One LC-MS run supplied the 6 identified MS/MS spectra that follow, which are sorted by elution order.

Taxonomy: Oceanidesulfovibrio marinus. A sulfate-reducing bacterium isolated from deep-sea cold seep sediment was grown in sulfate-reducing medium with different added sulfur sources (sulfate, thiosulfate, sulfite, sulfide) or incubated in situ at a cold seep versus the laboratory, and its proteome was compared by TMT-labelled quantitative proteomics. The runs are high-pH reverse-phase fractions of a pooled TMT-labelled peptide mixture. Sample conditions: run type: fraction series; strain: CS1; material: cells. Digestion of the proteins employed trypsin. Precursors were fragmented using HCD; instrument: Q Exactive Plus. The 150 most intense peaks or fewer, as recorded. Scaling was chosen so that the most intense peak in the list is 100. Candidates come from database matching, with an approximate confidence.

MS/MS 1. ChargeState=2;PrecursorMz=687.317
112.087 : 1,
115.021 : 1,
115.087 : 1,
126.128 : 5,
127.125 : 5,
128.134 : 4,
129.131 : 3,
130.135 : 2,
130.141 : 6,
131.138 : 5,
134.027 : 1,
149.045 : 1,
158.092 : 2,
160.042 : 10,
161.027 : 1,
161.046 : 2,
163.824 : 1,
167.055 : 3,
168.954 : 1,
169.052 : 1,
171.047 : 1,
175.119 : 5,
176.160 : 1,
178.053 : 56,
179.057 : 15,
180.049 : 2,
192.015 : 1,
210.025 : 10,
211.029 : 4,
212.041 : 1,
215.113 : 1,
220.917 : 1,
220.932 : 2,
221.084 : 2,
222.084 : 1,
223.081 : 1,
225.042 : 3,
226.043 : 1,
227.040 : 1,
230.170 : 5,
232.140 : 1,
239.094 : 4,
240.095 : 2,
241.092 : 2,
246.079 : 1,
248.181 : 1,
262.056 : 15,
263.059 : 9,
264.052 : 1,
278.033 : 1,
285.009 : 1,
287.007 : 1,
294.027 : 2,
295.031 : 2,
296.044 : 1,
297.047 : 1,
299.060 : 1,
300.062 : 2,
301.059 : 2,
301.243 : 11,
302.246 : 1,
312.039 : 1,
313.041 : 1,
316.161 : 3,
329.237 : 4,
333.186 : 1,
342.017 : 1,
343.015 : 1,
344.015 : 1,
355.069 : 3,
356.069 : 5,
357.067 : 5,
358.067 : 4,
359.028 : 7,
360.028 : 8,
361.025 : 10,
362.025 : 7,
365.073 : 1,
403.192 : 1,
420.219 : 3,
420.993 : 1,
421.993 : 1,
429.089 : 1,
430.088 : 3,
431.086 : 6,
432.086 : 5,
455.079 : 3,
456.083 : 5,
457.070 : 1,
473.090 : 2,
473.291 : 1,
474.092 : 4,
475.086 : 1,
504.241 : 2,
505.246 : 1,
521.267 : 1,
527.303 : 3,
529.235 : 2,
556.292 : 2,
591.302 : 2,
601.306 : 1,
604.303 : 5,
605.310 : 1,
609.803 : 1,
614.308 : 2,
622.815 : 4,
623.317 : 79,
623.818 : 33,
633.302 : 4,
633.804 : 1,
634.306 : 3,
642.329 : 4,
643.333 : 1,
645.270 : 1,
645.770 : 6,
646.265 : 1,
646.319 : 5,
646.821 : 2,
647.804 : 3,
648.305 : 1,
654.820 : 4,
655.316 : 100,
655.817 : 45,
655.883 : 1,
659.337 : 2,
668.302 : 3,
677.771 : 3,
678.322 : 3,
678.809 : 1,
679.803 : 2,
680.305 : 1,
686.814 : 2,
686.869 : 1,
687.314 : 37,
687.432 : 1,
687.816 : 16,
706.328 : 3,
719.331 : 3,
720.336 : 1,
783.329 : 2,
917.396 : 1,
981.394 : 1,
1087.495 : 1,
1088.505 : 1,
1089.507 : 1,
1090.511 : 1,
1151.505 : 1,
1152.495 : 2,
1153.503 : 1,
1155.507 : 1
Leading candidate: [TMT6plex]-VM[Oxidation]DDM[Oxidation]TSTGR
Certainty: strong
Molecular formula: C50[13C]4H93N14[15N]O22S2; Intensity explained: 40%; Organism: Oceanidesulfovibrio marinus
Marked peaks:
  175.119 y1
  232.140 y2
  333.186 y3
  420.219 y4
  521.267 y5
  668.302 y6
  783.329 y7
  329.237 b1
  591.302 b3
  706.328 b4
  158.092 y1-NH3
  215.113 y2-NH3
  316.161 y3-NH3
  403.192 y4-NH3
  504.241 y5-NH3
  604.303 y6-CH4SO
  719.331 y7-CH4SO
  981.394 y9-CH4SO
  527.303 b3-CH4SO
  642.329 b4-CH4SO
  301.243 a1
  655.316 p-CH4SO²⁺
  687.314 p²⁺
  112.087 R-NH3 immonium
  230.170 tag ion
  126.128 reporter ion
  127.125 reporter ion
  128.134 reporter ion
  129.131 reporter ion
  130.135 reporter ion
  130.141 reporter ion
  131.138 reporter ion
  302.246 a1+i
  505.246 y5-NH3+i
  605.310 y6-CH4SO+i
  643.333 b4-CH4SO+i
  655.817 p-CH4SO²⁺+i
  687.816 p²⁺+i
  720.336 y7-CH4SO+i

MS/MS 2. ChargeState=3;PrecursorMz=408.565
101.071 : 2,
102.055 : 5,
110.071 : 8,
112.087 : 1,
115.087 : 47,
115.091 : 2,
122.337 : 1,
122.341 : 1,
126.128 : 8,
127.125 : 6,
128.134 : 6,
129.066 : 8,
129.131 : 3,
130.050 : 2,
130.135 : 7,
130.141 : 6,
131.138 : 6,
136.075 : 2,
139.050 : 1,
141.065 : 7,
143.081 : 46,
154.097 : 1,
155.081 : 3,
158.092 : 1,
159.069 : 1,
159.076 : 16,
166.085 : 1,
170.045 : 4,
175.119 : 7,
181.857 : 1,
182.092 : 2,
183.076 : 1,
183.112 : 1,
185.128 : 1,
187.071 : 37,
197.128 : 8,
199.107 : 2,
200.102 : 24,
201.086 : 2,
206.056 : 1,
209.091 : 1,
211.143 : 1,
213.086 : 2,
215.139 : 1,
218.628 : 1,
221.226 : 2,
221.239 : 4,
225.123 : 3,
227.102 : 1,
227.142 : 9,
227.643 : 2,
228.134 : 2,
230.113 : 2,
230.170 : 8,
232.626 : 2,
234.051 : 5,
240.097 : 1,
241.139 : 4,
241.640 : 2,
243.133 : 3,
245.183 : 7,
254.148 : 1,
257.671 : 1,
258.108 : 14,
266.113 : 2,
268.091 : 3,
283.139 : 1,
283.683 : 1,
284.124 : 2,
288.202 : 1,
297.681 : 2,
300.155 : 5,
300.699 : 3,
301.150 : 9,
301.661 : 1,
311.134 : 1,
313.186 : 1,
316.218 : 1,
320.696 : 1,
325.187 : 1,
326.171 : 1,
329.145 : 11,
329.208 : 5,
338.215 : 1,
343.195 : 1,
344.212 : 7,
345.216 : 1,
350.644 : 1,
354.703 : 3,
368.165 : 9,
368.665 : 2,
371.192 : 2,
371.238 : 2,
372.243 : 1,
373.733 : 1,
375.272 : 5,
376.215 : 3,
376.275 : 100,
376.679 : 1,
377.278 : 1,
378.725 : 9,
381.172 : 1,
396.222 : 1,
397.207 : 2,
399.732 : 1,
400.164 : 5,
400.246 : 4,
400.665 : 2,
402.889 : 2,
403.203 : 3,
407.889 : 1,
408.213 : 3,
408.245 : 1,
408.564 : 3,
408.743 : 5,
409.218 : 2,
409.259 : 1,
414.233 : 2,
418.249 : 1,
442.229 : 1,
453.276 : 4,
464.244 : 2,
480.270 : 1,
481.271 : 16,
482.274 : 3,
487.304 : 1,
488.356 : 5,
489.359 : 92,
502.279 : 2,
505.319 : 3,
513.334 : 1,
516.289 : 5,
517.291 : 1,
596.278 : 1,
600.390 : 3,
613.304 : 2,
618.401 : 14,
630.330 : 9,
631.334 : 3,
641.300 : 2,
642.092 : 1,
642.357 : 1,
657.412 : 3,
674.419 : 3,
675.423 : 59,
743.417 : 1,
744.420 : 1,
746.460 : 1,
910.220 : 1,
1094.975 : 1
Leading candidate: [TMT6plex]-NHLNLNNR
Certainty: strong
Molecular formula: C48[13C]4H87N18[15N]O15; Intensity explained: 17%; Organism: Oceanidesulfovibrio marinus
Marked peaks:
  175.119 y1
  403.203 y3
  516.289 y4
  630.330 y5
  743.417 y6
  344.212 b1
  481.271 b2
  241.139 b2²⁺
  297.681 b3²⁺
  354.703 b4²⁺
  158.092 y1-NH3
  613.304 y5-NH3
  464.244 b2-NH3
  232.626 b2-NH3²⁺
  316.218 a1
  453.276 a2
  402.889 p-NH3³⁺
  408.564 p³⁺
  110.071 H immonium
  112.087 R-NH3 immonium
  230.170 tag ion
  126.128 reporter ion
  127.125 reporter ion
  128.134 reporter ion
  129.131 reporter ion
  130.135 reporter ion
  130.141 reporter ion
  131.138 reporter ion
  241.640 b2²⁺+i
  345.216 b1+i
  482.274 b2+i
  517.291 y4+i
  631.334 y5+i
  744.420 y6+i

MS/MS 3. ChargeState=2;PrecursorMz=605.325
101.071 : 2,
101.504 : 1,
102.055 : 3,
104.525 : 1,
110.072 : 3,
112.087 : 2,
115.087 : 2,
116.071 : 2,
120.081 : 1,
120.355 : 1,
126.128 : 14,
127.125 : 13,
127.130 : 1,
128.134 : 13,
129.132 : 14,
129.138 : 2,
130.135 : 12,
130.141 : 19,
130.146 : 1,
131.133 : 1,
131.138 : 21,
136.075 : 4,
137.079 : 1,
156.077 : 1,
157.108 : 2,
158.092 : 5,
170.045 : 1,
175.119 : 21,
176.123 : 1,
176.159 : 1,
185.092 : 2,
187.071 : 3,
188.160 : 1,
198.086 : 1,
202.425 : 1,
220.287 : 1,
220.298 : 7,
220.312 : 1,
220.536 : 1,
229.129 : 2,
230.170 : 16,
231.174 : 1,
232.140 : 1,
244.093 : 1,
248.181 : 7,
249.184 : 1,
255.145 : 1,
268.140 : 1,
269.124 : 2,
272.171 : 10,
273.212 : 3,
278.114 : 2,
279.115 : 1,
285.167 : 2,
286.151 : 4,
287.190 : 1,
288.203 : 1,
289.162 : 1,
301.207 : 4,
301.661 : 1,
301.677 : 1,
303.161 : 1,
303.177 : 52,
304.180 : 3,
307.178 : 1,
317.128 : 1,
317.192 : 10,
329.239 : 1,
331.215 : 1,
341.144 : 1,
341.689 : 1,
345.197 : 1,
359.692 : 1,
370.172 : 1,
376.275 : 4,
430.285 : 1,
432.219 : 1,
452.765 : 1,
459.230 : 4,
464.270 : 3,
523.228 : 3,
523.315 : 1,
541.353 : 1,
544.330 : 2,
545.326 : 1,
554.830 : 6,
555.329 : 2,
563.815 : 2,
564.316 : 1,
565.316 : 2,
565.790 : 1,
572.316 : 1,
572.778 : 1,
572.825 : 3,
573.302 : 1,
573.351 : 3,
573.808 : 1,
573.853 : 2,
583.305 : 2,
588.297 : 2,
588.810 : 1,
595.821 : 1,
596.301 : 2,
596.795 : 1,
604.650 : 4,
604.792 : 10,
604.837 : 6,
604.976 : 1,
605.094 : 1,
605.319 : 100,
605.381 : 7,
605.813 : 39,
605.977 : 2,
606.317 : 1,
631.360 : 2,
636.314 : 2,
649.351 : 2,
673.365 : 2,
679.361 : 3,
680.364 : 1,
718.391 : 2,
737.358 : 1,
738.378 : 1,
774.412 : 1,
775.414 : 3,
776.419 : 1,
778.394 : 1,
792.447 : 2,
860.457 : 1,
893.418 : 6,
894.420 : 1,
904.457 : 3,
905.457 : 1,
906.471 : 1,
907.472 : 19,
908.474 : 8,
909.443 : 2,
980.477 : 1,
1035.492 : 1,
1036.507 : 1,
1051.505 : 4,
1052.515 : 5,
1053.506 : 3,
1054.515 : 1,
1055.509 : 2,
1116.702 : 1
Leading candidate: [TMT6plex]-AYTNLDQR
Certainty: very strong
Molecular formula: C49[13C]4H85N14[15N]O17; Intensity explained: 44%; Organism: Oceanidesulfovibrio marinus
Marked peaks:
  175.119 y1
  303.177 y2
  909.443 y7
  301.207 b1
  464.270 b2
  565.316 b3
  679.361 b4
  792.447 b5
  907.472 b6
  157.108 y1-H2O
  158.092 y1-NH3
  285.167 y2-H2O
  286.151 y2-NH3
  775.414 b5-NH3
  273.212 a1
  244.093 internal-DQ
  101.071 Q immonium
  112.087 R-NH3 immonium
  136.075 Y immonium
  230.170 tag ion
  126.128 reporter ion
  127.125 reporter ion
  127.130 reporter ion
  128.134 reporter ion
  129.132 reporter ion
  129.138 reporter ion
  130.135 reporter ion
  130.141 reporter ion
  130.146 reporter ion
  131.133 reporter ion
  131.138 reporter ion
  137.079 Y immonium+i
  176.123 y1+i
  231.174 tag ion+i
  304.180 y2+i
  680.364 b4+i
  776.419 b5-NH3+i
  908.474 b6+i

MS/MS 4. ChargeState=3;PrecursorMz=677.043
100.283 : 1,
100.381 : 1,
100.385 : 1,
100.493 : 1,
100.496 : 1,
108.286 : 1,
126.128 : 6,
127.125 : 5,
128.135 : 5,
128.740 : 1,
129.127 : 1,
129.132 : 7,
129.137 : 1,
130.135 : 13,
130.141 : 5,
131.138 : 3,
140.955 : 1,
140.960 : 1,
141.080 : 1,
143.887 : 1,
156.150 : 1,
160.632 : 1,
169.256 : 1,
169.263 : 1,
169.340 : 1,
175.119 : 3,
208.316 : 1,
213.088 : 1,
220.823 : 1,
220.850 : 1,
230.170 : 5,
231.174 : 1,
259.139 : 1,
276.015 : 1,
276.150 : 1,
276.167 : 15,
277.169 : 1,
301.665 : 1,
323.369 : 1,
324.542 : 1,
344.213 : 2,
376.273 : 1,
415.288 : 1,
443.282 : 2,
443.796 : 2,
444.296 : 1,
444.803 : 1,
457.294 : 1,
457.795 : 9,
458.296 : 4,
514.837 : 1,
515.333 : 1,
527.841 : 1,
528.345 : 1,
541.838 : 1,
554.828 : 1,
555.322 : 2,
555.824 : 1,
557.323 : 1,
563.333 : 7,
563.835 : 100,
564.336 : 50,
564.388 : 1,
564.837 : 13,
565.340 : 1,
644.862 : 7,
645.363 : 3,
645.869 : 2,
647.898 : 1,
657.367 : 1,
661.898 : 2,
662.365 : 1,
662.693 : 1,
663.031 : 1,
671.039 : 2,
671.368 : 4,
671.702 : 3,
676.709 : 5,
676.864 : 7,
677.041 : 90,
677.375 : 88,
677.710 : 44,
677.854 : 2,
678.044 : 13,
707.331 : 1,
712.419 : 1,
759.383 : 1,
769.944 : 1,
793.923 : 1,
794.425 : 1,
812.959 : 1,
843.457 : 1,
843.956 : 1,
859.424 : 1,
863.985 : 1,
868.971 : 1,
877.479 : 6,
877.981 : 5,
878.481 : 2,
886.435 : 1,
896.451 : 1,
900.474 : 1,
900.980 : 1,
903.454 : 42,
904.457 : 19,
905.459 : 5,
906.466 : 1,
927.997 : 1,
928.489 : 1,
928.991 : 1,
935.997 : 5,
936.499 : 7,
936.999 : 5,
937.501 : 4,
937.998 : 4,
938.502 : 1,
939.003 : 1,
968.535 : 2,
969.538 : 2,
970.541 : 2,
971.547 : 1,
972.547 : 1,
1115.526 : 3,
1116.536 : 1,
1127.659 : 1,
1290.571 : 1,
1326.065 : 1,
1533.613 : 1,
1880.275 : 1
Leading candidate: [TMT6plex]-NVNK[TMT6plex]PDPVTNSETR
Certainty: very strong
Molecular formula: C80[13C]8H147N23[15N]2O29; Intensity explained: 85%
Marked peaks:
  175.119 y1
  276.167 y2
  707.331 y6
  903.454 y8
  1115.526 y10
  793.923 y12²⁺
  843.457 y13²⁺
  344.213 b1
  443.282 b2
  557.323 b3
  457.795 b4²⁺
  563.835 b6²⁺
  661.898 b8²⁺
  712.419 b9²⁺
  812.959 b11²⁺
  877.479 b12²⁺
  927.997 b13²⁺
  259.139 y2-NH3
  886.435 y8-NH3
  554.828 b6-H2O²⁺
  555.322 b6-NH3²⁺
  868.971 b12-NH3²⁺
  415.288 a2
  671.039 p-H2O³⁺
  671.368 p-NH3³⁺
  677.041 p³⁺
  213.088 internal-PD
  230.170 tag ion
  126.128 reporter ion
  127.125 reporter ion
  128.135 reporter ion
  129.127 reporter ion
  129.132 reporter ion
  129.137 reporter ion
  130.135 reporter ion
  130.141 reporter ion
  131.138 reporter ion
  231.174 tag ion+i
  277.169 y2+i
  458.296 b4²⁺+i
  555.824 b6-NH3²⁺+i
  564.336 b6²⁺+i
  564.837 b6²⁺+2i
  565.340 b6²⁺+3i
  671.702 p-NH3³⁺+i
  677.375 p³⁺+i
  677.710 p³⁺+2i
  678.044 p³⁺+3i
  794.425 y12²⁺+i
  843.956 y13²⁺+i
  877.981 b12²⁺+i
  878.481 b12²⁺+2i
  904.457 y8+i
  905.459 y8+2i
  906.466 y8+3i
  1116.536 y10+i

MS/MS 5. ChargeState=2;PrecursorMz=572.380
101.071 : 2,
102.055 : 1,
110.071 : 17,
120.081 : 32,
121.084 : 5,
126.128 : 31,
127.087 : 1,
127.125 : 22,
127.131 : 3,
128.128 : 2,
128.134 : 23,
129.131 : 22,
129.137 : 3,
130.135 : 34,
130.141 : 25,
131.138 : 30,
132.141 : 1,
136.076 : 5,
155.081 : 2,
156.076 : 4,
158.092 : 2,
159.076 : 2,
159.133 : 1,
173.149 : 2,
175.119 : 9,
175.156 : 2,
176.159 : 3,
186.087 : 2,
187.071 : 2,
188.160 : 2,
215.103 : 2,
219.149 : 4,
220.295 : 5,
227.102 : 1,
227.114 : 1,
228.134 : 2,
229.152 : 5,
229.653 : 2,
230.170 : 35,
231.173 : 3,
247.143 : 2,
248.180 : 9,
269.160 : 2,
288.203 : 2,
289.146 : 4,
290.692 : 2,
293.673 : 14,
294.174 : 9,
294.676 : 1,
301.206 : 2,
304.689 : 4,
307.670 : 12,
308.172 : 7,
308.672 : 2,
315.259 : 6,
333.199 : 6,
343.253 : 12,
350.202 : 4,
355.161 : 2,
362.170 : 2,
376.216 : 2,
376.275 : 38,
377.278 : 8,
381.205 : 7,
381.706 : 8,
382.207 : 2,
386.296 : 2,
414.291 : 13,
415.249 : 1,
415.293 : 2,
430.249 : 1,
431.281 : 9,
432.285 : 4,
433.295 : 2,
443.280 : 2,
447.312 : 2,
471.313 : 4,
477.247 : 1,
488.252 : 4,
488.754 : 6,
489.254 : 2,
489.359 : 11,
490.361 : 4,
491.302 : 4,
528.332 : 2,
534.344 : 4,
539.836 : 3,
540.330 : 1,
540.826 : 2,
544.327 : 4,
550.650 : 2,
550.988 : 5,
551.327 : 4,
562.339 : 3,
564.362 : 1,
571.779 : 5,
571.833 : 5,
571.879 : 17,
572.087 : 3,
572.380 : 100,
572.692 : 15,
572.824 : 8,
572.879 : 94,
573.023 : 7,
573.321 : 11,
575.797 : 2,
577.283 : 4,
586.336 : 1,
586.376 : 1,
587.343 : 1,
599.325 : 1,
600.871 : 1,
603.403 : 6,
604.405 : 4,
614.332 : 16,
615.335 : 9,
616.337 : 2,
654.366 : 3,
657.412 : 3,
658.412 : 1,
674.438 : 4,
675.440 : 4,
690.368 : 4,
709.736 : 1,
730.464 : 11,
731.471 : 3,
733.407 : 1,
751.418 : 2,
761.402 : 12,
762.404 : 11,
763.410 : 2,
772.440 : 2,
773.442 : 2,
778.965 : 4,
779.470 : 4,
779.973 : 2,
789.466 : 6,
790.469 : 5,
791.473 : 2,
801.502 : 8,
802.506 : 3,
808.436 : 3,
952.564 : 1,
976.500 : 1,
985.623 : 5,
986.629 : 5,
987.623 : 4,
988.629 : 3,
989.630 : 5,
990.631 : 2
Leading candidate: [TMT6plex]-IAPVSAK[TMT6plex]
Certainty: strong
Molecular formula: C47[13C]8H96N10[15N]2O13; Intensity explained: 51%; Organism: Oceanidesulfovibrio marinus
Marked peaks:
  376.275 y1
  447.312 y2
  534.344 y3
  730.464 y5
  801.502 y6
  343.253 b1
  414.291 b2
  315.259 a1
  386.296 a2
  572.380 p²⁺
  230.170 tag ion
  126.128 reporter ion
  127.125 reporter ion
  127.131 reporter ion
  128.128 reporter ion
  128.134 reporter ion
  129.131 reporter ion
  129.137 reporter ion
  130.135 reporter ion
  130.141 reporter ion
  131.138 reporter ion
  132.141 reporter ion+i
  231.173 tag ion+i
  377.278 y1+i
  415.293 b2+i
  572.879 p²⁺+i
  731.471 y5+i
  802.506 y6+i

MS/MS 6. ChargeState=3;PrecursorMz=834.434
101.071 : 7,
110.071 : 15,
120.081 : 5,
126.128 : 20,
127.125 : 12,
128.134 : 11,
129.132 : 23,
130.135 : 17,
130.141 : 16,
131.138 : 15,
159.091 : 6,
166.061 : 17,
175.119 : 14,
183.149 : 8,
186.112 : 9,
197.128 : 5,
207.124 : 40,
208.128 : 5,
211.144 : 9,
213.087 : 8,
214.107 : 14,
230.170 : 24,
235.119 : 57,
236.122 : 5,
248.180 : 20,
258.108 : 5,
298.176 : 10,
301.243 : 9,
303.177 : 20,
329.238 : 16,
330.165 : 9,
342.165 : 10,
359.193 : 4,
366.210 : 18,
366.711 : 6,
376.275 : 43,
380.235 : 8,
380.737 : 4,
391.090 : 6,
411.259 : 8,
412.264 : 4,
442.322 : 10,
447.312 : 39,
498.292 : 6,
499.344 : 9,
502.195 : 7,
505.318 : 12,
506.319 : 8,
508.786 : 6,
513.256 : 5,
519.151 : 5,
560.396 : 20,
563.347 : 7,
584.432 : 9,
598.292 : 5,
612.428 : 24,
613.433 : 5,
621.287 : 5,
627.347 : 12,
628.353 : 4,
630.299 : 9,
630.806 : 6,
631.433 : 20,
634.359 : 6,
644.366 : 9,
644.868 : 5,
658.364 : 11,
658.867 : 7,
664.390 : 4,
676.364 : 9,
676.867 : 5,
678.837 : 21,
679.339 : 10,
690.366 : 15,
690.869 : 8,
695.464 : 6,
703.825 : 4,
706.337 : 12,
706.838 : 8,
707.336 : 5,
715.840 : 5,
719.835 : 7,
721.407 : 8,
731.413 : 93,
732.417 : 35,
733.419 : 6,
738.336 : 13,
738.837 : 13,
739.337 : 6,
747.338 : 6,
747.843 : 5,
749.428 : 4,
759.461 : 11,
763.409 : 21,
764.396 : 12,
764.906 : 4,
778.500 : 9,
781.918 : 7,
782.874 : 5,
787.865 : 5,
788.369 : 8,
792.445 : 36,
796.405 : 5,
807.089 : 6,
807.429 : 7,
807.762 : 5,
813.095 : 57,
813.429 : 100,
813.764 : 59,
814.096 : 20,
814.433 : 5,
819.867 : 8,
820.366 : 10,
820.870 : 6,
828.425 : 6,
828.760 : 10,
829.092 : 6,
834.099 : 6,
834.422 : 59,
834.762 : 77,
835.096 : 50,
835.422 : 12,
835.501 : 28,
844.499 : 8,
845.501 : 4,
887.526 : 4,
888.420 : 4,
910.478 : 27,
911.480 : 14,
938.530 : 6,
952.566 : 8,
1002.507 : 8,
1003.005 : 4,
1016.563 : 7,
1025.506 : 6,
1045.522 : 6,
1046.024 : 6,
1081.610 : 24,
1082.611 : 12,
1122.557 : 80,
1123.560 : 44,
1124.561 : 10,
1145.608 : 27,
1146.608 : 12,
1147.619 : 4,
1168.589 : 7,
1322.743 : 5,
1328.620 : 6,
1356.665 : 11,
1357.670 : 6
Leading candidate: [TMT6plex]-VLGIM[Oxidation]QEEPHPDFPGVSTFR
Certainty: strong
Molecular formula: C110[13C]4H174N27[15N]O33S; Intensity explained: 51%; Organism: Oceanidesulfovibrio marinus
Marked peaks:
  175.119 y1
  763.409 y7
  910.478 y8
  1025.506 y9
  513.256 y9²⁺
  1122.557 y10
  1356.665 y12
  678.837 y12²⁺
  329.238 b1
  442.322 b2
  499.344 b3
  612.428 b4
  759.461 b5
  887.526 b6
  1016.563 b7
  1145.608 b8
  690.366 b10²⁺
  796.405 b12²⁺
  695.464 b5-CH4SO
  952.566 b7-CH4SO
  1081.610 b8-CH4SO
  301.243 a1
  584.432 a4
  813.095 p-CH4SO³⁺
  828.425 p-H2O³⁺
  834.422 p³⁺
  101.071 Q immonium
  110.071 H immonium
  120.081 F immonium
  230.170 tag ion
  126.128 reporter ion
  127.125 reporter ion
  128.134 reporter ion
  129.132 reporter ion
  130.135 reporter ion
  130.141 reporter ion
  131.138 reporter ion
  613.433 b4+i
  679.339 y12²⁺+i
  690.869 b10²⁺+i
  813.429 p-CH4SO³⁺+i
  813.764 p-CH4SO³⁺+2i
  814.096 p-CH4SO³⁺+3i
  828.760 p-H2O³⁺+i
  829.092 p-H2O³⁺+2i
  834.762 p³⁺+i
  835.096 p³⁺+2i
  911.480 y8+i
  1082.611 b8-CH4SO+i
  1123.560 y10+i
  1124.561 y10+2i
  1146.608 b8+i
  1147.619 b8+2i
  1357.670 y12+i